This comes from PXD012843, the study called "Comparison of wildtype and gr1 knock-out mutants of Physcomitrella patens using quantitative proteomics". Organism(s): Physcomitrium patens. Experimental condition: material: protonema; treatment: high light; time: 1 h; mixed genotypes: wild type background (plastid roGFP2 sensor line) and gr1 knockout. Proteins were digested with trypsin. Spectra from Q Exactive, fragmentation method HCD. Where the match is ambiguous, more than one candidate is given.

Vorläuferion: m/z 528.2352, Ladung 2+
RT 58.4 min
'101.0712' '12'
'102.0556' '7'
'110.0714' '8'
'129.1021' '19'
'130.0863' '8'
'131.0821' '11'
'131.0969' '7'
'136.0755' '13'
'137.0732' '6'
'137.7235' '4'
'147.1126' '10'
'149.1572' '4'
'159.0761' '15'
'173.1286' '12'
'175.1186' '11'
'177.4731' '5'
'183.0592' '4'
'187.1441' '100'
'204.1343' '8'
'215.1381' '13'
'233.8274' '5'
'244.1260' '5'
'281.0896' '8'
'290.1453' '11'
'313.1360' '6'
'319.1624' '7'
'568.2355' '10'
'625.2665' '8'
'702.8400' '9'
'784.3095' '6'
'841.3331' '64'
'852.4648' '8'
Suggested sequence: TLGTDYDDR
Conf.: 0.99
Precursor mass error: -0.8 ppm; Cleavages seen: 5 of 8; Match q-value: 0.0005; Precursor neutral mass: 1054.456 Da; Order not fixed by the main ion series: T1-L2, T4-D5, Y6-D7
Peak identities: a2 187.1441, y7 841.3331, int. GT 159.0761, b2 215.1381, imm Y 136.0755, y1 175.1186, y2 290.1453, int. GT-28 131.0821, y4 568.2355, y6 784.3095